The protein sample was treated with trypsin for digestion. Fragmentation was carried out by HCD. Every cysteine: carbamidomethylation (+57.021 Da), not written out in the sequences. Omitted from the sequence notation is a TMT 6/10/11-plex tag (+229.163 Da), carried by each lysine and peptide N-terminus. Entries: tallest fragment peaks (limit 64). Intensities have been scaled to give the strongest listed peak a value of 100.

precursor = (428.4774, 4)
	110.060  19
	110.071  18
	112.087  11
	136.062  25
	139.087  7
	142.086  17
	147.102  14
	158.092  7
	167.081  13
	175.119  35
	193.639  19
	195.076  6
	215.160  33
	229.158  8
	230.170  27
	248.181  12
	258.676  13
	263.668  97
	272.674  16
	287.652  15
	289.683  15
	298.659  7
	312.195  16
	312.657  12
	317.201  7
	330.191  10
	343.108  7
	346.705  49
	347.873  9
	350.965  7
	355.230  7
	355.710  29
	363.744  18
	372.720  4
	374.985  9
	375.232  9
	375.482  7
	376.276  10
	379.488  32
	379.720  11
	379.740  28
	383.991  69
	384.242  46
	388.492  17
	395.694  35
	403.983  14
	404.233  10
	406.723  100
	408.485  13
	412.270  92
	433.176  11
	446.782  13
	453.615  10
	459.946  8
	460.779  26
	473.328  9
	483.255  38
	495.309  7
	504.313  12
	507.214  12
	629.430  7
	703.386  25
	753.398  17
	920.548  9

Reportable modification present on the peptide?
Yes; phosphorylation on S3 and phosphorylation on S5.

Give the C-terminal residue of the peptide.
The residue is arginine (R).

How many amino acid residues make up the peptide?
Peptide length = 10 residues.

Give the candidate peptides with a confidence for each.
RAS(ph)PS(ph)PPPKR, very strong

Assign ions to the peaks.
112.087 Imm-R-NH3
158.092 y1-NH3
175.119 y1
193.639 b1++
229.158 b2++
230.170 cleaved tag
263.668 b3-H3PO4++
312.195 b4-H3PO4++
312.657 b3++
355.230 y4-NH3++
363.744 y4++
395.694 b5-H3PO4++
403.983 p-H3PO4++++
404.233 p-H3PO4++++ 13C
412.270 y5++
446.782 y6-H3PO4++
495.309 y7-H3PO4++
629.430 y3

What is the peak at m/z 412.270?
The signal at m/z 412.270 is annotated y5++: the last 5 residues (PPPKR), charge 2+.

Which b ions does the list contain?
b1, b2 and b3.

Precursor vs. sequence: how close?
Calculation gives m/z 428.4769, hence an error of +1.2 ppm.

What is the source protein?
Serine/arginine repetitive matrix protein 1 (Srrm1, Q52KI8), residues 643 to 652.